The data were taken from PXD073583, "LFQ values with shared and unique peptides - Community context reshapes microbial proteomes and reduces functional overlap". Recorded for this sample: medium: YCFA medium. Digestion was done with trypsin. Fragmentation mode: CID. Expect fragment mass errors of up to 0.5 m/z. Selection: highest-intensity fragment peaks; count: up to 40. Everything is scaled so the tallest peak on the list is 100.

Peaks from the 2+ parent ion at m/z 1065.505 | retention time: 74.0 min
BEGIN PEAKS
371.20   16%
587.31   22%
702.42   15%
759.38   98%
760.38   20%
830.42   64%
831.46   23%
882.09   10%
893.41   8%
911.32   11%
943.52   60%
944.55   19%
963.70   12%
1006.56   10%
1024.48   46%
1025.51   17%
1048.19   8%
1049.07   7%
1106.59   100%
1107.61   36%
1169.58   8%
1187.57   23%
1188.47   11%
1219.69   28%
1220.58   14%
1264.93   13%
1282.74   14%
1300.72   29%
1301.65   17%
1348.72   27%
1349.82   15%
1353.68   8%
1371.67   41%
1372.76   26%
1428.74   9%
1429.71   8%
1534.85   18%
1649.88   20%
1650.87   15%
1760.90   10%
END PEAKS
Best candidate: GFYLDGEEIYLAGDSEPVR (99%)
Modifications: none | Formula: C96H140N22O33 | Calculated monoisotopic mass: 2128.9953 Da | Share of listed intensity explained: 96% | Backbone bonds with an ion: 13 of 18 | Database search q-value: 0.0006 | Protein: UDP-N-acetylmuramoylalanine--D-glutamate ligase (murD, A0A1M5TUS8) | Precursor neutral mass: 2128.995 Da | Order taken from the database: G1-F2, G6-E7, S15-E16, P17-R19
Interpreted peaks: 371.20 -> y3 | 587.31 -> y5 | 702.42 -> y6 | 759.38 -> y7 | 760.38 -> y7 isotope | 830.42 -> y8 | 831.46 -> y8 isotope | 882.09 -> y16++ | 893.41 -> b8-H2O | 911.32 -> b8 | 943.52 -> y9 | 944.55 -> y9 isotope | 963.70 -> y17++ | 1006.56 -> b9-H2O | 1024.48 -> b9 | 1025.51 -> b9 isotope | 1106.59 -> y10 | 1107.61 -> y10 isotope | 1169.58 -> b10-H2O | 1187.57 -> b10 | 1188.47 -> b10 isotope | 1219.69 -> y11 | 1220.58 -> y11 isotope | 1282.74 -> b11-H2O | 1300.72 -> b11 | 1301.65 -> b11 isotope | 1348.72 -> y12 | 1349.82 -> y12 isotope | 1353.68 -> b12-H2O | 1371.67 -> b12 | 1372.76 -> b12 isotope | 1428.74 -> b13 | 1429.71 -> b13 isotope | 1534.85 -> y14 | 1649.88 -> y15 | 1650.87 -> y15 isotope